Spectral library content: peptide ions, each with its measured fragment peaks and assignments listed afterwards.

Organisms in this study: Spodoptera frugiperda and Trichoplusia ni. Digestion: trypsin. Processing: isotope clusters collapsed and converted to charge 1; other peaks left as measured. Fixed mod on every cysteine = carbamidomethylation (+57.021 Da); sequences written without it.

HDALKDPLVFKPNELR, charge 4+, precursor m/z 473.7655
mz=120.08 int=85 [imm(F)] / mz=129.10 int=432 / mz=130.09 int=14
mz=131.53 int=12 / mz=134.21 int=11 / mz=136.08 int=170
mz=139.09 int=19 / mz=141.49 int=13 / mz=147.11 int=14
mz=152.36 int=14 / mz=158.22 int=13 / mz=175.12 int=75 [y1]
mz=175.14 int=13 / mz=178.24 int=33 / mz=181.11 int=18
mz=183.15 int=157 [int PL-CO] / mz=185.09 int=29 [int DP-CO] / mz=185.17 int=75 [int LV-CO]
mz=199.11 int=20 / mz=207.11 int=21 / mz=211.14 int=181 [int PL]
mz=213.09 int=22 [int DP] / mz=213.16 int=34 [int LV] / mz=219.15 int=52
mz=226.12 int=16 / mz=235.14 int=121 / mz=245.12 int=17
mz=253.09 int=198 [b2] / mz=261.16 int=17 / mz=263.14 int=28
mz=276.17 int=115 [int FK] / mz=288.20 int=112 [y2] / mz=306.12 int=61 [b3-H2O]
mz=310.21 int=65 [int PLV] / mz=324.13 int=220 [b3] / mz=326.17 int=122 [int DPL]
mz=378.72 int=110 [y6++] / mz=409.22 int=63 [a4] / mz=431.75 int=24
mz=437.21 int=267 [b4] / mz=445.74 int=24 [b8++] / mz=452.26 int=70 [y7++]
mz=454.25 int=66 / mz=481.78 int=22 / mz=525.27 int=26
mz=531.29 int=30 [y4] / mz=543.28 int=82 / mz=565.31 int=49 [b5]
mz=571.47 int=18 / mz=573.34 int=23 / mz=611.32 int=31 [y5-NH3]
mz=628.34 int=999 [y5] / mz=662.32 int=340 [b6-H2O] / mz=680.34 int=395 [b6]
mz=685.39 int=97 / mz=706.43 int=27 / mz=711.39 int=18
mz=756.43 int=235 [y6] / mz=777.39 int=73 [b7] / mz=903.50 int=414 [y7]
mz=1002.57 int=360 [y8] / mz=1002.59 int=103 / mz=1115.66 int=301 [y9]
mz=1212.71 int=720 [y10]
Confidence: 0.99